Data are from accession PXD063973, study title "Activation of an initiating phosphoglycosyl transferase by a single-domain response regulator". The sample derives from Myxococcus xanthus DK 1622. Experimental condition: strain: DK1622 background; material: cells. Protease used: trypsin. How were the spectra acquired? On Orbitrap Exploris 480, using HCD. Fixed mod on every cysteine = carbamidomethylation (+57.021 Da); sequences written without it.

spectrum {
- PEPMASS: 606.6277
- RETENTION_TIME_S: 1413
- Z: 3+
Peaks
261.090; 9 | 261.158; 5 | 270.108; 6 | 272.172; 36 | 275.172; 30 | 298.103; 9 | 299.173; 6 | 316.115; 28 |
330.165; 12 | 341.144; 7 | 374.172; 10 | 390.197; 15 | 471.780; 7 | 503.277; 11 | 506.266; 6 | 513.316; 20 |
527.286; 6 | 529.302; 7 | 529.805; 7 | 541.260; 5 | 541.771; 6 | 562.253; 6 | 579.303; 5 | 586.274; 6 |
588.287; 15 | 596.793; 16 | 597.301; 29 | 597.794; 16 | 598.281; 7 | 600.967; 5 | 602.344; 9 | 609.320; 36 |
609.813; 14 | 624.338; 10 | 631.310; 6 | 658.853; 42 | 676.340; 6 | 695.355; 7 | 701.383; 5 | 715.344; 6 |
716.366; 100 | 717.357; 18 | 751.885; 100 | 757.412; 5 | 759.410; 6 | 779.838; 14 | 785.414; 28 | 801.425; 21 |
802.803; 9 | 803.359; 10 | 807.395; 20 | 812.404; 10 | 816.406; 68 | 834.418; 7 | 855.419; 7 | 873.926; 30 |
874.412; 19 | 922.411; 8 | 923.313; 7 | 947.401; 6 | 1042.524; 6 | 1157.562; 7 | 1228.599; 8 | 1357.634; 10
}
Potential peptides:
- ADEADVCDRLAVLDAGK [very high]
Modifications: only the fixed ones; Elemental formula: C74H124N22O29S; Mass error: -0.7 ppm; Bonds covered: 11 of 16; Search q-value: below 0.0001; Precursor neutral mass: 1816.861 Da; Order taken from the database: D8-A11, A15-K17
Labelled peaks:
* 275.172 = y3 +AGK
* 390.197 = y4 +D
* 503.277 = y5 +L
* 602.344 = y6 +V
* 529.302 = y10^2
* 609.320 = y11^2 +C
* 658.853 = y12^2 +V
* 716.366 = y13^2 +D
* 751.885 = y14^2 +A
* 816.406 = y15^2 +E
* 873.926 = y16^2 +D
* 316.115 = b3 +ADE
* 807.395 = y15-H2O^2
* 298.103 = b3-H2O
* 529.805 = y10^2 iso1